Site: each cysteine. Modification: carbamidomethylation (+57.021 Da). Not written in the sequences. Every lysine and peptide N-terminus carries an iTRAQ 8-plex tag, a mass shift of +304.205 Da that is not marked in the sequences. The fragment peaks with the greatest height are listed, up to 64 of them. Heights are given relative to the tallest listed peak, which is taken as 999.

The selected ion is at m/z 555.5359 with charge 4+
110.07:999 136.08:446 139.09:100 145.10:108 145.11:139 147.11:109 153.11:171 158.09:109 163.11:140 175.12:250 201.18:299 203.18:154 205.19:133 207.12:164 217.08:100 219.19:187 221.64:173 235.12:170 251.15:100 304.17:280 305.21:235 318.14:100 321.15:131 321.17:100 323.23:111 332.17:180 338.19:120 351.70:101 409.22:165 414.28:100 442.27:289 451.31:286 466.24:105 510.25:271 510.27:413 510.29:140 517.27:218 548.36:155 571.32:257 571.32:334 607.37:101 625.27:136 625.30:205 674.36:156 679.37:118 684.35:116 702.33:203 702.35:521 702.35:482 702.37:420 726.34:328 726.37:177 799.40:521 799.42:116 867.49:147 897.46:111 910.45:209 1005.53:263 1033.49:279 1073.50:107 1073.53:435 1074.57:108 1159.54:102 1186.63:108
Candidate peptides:
#1 HEMPPHIYAITDTAYR | 99%
Formula: C93[13C]7H151N26[15N]O28S | Theoretical neutral mass: 2218.1148 Da | Organism: Felis catus | Stretches of unproven order: P5-H6, A9-I10, A14-Y15
Fragment ions:
- 175.12: y1
- 409.22: y3
- 510.27: y4
- 625.30: y5
- 726.34: y6
- 910.45: y8
- 1073.53: y9
- 1186.63: y10
- 442.27: b1
- 221.64: b1 2+
- 571.32: b2
- 702.35: b3
- 799.40: b4
- 517.27: b6 2+
- 158.09: y1-NH3
- 321.15: y2-NH3
- 684.35: b3-H2O
- 414.28: a1
- 674.36: a3
- 207.12: int PH-CO
- 217.08: int TD
- 235.12: int PH
- 332.17: int PPH
- 110.07: immonium H
- 136.08: immonium Y
- 305.21: tag ion

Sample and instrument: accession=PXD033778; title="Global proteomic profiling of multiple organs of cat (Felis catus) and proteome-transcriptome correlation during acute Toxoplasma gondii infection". The sample was taken from Felis catus. Conditions of this sample: time: 7 days post-infection. Peptides were produced with trypsin as the protease. Note that the instrument was TripleTOF 5600.